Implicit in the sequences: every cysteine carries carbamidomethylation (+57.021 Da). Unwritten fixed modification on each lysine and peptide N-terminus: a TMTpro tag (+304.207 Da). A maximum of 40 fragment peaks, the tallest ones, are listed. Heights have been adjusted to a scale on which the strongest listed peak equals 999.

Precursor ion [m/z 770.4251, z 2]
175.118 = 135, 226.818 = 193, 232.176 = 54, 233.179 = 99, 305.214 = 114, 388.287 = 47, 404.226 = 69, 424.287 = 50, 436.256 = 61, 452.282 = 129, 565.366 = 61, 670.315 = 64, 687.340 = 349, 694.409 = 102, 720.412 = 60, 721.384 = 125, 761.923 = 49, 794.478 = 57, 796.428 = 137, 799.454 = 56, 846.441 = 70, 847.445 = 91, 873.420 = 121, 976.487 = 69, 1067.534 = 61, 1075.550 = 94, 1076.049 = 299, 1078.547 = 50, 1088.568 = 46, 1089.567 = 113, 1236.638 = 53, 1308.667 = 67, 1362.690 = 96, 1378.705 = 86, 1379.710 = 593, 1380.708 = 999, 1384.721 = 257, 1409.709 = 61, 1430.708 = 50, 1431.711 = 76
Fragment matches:
- y1 +R, 175.118
- y8, 846.441
- y10 +LE, 1088.568
- b1 +F, 452.282
- b2 +L, 565.366
- b3 +E, 694.409
- a1, 424.287
- cleaved tag, 305.214
Putative peptide: FLEVTSGAQQR
Assignment confidence: very likely
Also possible: none close
Mods: only the fixed ones
Chemical formula: C61[13C]7H111N17[15N]2O21
Calculated monoisotopic mass: 1538.8377 Da
Error: -1.4 ppm
Matched intensity: 13%
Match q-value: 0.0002
Probable second peptide in the scan: MGLDATNKWPGETQR (3+), giving y3 404.226, y6 687.340, b4 721.384, y7 873.420

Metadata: The protein sample was treated with trypsin for digestion. Spectra from Orbitrap Fusion Lumos.